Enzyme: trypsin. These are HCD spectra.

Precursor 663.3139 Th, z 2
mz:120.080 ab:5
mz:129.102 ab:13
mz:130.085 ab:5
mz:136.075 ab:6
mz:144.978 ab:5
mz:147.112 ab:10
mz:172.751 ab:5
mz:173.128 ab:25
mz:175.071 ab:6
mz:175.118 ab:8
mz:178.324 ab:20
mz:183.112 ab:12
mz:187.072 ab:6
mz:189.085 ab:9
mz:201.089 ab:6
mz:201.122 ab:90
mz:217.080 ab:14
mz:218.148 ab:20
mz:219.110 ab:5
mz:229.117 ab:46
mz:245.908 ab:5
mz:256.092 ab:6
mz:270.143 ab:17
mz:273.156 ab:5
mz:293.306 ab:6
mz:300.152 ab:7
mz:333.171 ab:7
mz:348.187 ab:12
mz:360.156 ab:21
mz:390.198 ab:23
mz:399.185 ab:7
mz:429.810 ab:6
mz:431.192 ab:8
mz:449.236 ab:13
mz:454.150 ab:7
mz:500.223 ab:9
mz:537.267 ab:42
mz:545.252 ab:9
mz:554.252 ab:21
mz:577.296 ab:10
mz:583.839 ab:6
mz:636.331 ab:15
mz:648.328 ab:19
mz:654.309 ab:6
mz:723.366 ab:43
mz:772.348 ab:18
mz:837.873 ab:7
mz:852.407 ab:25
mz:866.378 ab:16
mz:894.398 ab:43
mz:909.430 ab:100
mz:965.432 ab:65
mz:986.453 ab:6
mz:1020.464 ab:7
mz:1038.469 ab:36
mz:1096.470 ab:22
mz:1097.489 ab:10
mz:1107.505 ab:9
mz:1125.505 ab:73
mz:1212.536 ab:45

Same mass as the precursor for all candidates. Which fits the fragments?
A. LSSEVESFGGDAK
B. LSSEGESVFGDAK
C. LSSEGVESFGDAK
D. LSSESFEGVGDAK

Answer: B, LSSEGESVFGDAK. b and y ions matched in the spectrum: 9 for A, 13 for B, 11 for C and 9 for D.

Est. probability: 0.99
Ions assigned:
120.080 → Imm-F
129.102 → y1-H2O
130.085 → y1-NH3
147.112 → y1
173.128 → a2
175.071 → internal SS
183.112 → b2-H2O
187.072 → internal EG
189.085 → internal SE-CO
201.122 → b2
217.080 → internal SE
218.148 → y2
270.143 → b3-H2O
333.171 → y3
390.198 → y4
399.185 → b4-H2O
537.267 → y5
554.252 → y11-H2O^2+
636.331 → y6
654.309 → precursor-H2O^2+
723.366 → y7
852.407 → y8
909.430 → y9
1020.464 → y10-H2O
1038.469 → y10
1107.505 → y11-H2O
1125.505 → y11
1212.536 → y12